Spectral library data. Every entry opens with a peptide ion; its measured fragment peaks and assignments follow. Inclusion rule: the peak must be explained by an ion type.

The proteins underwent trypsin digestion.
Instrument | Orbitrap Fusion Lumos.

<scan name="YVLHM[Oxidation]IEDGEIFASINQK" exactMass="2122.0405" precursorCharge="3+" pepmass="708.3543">
<mz_values>102.05 110.07 120.08 129.10 136.08 147.11 187.07 191.12 219.11 228.13 233.16 235.14 243.11 257.16 258.14 261.16 275.17 288.13 302.10 306.14 315.17 372.19 386.20 389.21 398.18 502.30 513.28 572.31 589.33 596.32 643.34 660.37 773.40 789.43 790.41 807.43 902.45 920.52 953.47 1010.49 1017.47 1074.50 1139.53 1175.54 1185.52 1203.53 1252.61 1316.60</mz_values>
<intensity_values>12 7 52 6 16 6 9 14 10 7 8 12 9 5 8 5 8 5 7 4 5 11 4 34 4 13 12 5 55 6 7 67 18 4 9 81 19 12 7 6 14 31 19 11 4 100 5 10</intensity_values>
<assignment>"immonium E" "immonium H" "immonium F" "y1-H2O" "immonium Y" "y1" "int GE" "int FA-CO" "int FA" "int IN" "int IF-CO" "a2" "int NQ" "y2-H2O" "y2-NH3" "int IF" "y2" "int FAS-H2O" "int EDG" "int FAS" "int SIN" "y3-NH3" "int ASIN" "y3" "int LHM[Oxidation]" "y4" "b4" "y5-NH3" "y5" "b5-CH4SO" "y6-NH3" "y6" "b6" "y7-H2O" "y7-NH3" "y7" "b7" "y8" "b8-CH4SO" "b9-CH4SO" "b8" "b9" "b10-CH4SO" "a10" "b10-H2O" "b10" "b11-CH4SO" "b11"</assignment>
</scan>
Match confidence: high, 99%

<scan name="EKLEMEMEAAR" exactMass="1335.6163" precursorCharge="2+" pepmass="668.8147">
<mz_values>175.12 215.14 240.13 242.19 243.13 246.16 258.14 261.09 317.19 353.22 371.23 374.17 390.13 446.24 482.26 500.27 577.27 631.31 706.32 837.36 948.39 966.40 1061.48 1079.48 1207.58</mz_values>
<intensity_values>15 2 54 2 4 3 11 4 10 17 22 1 1 10 3 3 23 1 34 69 10 92 2 100 18</intensity_values>
<assignment>"y1" "int LE-CO" "b2-H2O" "int KL" "int LE" "y2" "b2" "int EM" "y3" "b3-H2O" "b3" "int LEM" "int EME" "y4" "b4-H2O" "b4" "y5" "b5" "y6" "y7" "y8-H2O" "y8" "y9-H2O" "y9" "y10"</assignment>
</scan>
Match confidence: high, 99%